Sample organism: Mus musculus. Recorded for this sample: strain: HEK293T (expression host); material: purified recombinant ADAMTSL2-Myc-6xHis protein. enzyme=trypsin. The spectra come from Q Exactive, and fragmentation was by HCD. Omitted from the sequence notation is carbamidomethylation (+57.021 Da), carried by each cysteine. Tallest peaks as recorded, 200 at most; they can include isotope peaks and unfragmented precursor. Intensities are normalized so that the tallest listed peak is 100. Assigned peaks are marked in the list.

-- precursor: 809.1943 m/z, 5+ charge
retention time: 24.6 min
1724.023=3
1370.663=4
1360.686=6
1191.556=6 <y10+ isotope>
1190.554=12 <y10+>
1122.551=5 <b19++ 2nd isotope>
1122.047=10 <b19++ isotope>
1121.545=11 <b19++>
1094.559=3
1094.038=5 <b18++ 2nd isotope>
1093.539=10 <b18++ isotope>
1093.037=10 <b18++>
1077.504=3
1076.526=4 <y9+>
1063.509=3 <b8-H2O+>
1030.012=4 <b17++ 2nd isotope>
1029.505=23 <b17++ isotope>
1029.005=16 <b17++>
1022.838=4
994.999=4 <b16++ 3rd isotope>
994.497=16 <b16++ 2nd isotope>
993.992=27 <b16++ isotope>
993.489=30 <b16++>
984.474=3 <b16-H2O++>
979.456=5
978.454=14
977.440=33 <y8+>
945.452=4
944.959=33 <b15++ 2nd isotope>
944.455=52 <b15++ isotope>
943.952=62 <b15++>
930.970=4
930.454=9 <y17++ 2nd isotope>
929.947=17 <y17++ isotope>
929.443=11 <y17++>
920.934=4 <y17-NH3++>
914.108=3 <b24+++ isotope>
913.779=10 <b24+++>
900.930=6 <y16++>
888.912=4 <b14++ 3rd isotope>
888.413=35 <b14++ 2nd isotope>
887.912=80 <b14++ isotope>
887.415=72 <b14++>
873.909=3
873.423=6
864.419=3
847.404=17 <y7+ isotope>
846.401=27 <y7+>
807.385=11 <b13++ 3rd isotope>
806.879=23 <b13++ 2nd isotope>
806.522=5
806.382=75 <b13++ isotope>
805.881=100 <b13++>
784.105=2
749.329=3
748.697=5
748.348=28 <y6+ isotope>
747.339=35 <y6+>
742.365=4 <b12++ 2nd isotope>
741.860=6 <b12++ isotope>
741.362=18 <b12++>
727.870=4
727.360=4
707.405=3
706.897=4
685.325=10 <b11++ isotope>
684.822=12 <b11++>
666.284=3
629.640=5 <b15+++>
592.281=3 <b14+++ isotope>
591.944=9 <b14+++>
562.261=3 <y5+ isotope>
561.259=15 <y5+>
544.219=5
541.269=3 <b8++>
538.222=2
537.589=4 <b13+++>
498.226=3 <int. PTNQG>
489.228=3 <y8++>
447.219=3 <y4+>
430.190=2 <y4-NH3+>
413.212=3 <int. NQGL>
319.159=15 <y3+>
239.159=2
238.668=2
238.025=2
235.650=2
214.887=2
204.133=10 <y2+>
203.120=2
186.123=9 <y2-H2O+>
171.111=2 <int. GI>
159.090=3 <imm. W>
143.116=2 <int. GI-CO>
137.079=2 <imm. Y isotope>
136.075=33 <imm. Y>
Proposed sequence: YRRPMDVYETGIEYIVAQGPTNQGLNVMVWNQN(+0.98)GK (confident, 99%)
Chemical formula: C178H273N49O55S2 | Monoisotopic mass: 4040.9513 Da | Mass error: -4.0 ppm | Share of listed intensity explained: 91% | Source protein: ADAMTS-like protein 2 (Adamtsl2, Q7TSK7) | Location: 286-320 | Precursor neutral mass: 4040.935 Da | Residues whose order the peaks leave open: Y1-Y8, E9-G11, P20-G24, G34-K35